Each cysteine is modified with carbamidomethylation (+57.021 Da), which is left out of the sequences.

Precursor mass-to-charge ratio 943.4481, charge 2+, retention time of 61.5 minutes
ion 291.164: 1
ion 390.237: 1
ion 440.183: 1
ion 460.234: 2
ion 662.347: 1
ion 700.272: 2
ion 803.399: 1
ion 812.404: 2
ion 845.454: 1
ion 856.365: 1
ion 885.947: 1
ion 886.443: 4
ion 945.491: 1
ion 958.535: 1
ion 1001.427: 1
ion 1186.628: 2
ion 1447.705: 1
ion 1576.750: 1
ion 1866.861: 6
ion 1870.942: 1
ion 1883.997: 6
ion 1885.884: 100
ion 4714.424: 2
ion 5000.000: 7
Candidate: DFANDHGVNIETIGMPR
Chance of being right: 0.90
Formula: C80H124N24O27S; Precursor error: +1.5 ppm; Share of listed intensity explained: 75%; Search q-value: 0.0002; Observed mass: 1884.882 Da; Order not fixed by the main ion series: A3-D5, G7-V8, N9-I10, E11-I13, G14-R17
Marked peaks:
ion 291.164: 1 ?
ion 390.237: 1 ?
ion 440.183: 1 ?
ion 460.234: 2 y_4
ion 662.347: 1 y_12²⁺
ion 700.272: 2 b_6
ion 803.399: 1 y_7
ion 812.404: 2 y_15²⁺
ion 845.454: 1 ?
ion 856.365: 1 b_8
ion 885.947: 1 y_16²⁺
ion 886.443: 4 ?
ion 945.491: 1 ?
ion 958.535: 1 ?
ion 1001.427: 1 ?
ion 1186.628: 2 y_11
ion 1447.705: 1 ?
ion 1576.750: 1 ?
ion 1866.861: 6 ?
ion 1870.942: 1 ?
ion 1883.997: 6 ?
ion 1885.884: 100 precursor
ion 4714.424: 2 ?
ion 5000.000: 7 ?

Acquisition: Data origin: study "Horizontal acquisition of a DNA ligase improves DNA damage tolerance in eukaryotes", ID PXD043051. Species: Adineta vaga. Sample details: material: whole animal soluble protein extract. Proteins were proteolysed with trypsin. The data come from timsTOF Pro.